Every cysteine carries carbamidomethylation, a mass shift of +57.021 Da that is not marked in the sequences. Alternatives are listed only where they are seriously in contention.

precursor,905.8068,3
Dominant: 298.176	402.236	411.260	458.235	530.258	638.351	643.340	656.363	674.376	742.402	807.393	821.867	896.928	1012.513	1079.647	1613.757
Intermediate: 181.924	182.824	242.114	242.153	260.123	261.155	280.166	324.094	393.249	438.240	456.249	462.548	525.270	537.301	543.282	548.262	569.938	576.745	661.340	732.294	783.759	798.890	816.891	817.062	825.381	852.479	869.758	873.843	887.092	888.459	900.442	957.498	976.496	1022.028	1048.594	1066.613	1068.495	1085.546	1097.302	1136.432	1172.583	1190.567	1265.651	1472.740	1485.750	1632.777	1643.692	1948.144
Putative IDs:
#1 TGTLTSIPVTIPENTSQSQVIGTEGGK (0.60)
Measured neutral mass: 2714.399 Da
Annotated peaks:
b3-H2O 242.11
b3 260.12
y3 261.16
SIP-H2O internal 280.17
SIP internal 298.18
IPVT internal 411.26
b5-H2O 456.25
y6-H2O 530.26
b6-H2O 543.28
y6 548.26
y7-H2O 643.34
b7-H2O 656.36
y7 661.34
b7 674.38
y8-H2O 742.40
y16-H2O++ 807.39
b9-H2O 852.48
y9 888.46
y10-H2O 957.50
y20-H2O++ 1012.51
b11-H2O 1066.61
y11-H2O 1085.55
y12-H2O 1172.58
y16-H2O 1613.76

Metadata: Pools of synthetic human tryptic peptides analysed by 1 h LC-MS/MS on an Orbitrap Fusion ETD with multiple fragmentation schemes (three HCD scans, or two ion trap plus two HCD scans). Recorded for this sample: run type: standard. Acquired with HCD fragmentation. The peptides are synthetic standards.